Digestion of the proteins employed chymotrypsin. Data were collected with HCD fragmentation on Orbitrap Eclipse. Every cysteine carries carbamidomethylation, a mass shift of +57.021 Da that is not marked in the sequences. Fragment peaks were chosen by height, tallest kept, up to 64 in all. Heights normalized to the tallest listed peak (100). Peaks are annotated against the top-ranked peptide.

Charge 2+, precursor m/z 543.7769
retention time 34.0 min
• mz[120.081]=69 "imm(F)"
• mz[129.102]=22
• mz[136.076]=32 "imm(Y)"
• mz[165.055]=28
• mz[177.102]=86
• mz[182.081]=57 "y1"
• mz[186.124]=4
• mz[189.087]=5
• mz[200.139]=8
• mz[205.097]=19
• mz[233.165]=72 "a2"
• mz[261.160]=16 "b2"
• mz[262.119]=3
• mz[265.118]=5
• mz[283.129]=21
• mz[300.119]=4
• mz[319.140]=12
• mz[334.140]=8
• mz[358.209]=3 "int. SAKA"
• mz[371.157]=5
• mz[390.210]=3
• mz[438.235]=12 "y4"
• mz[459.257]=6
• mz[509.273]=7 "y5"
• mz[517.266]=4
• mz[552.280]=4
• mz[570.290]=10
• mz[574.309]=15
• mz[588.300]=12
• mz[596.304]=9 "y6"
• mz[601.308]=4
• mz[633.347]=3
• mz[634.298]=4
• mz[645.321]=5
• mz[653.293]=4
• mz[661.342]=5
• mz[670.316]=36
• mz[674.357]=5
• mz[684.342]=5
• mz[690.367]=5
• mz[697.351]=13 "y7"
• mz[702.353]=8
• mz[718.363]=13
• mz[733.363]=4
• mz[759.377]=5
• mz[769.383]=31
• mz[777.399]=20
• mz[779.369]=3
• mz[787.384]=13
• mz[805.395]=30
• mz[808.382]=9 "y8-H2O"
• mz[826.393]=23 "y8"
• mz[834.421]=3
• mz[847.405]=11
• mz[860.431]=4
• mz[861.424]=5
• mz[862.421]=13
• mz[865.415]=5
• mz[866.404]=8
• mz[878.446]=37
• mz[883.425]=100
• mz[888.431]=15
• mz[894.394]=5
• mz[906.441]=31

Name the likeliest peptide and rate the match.
FIETSAKAGY
Posterior probability: 99%

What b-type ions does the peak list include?
b2.

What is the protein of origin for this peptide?
Ras-related protein Rab-6A (RAB6A, P20340), residues 152 to 161.

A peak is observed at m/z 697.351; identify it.
At m/z 697.351 the ion is y7, which denotes the last 7 residues (TSAKAGY), charge 1+.

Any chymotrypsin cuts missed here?
Missed sites: 1, after F1.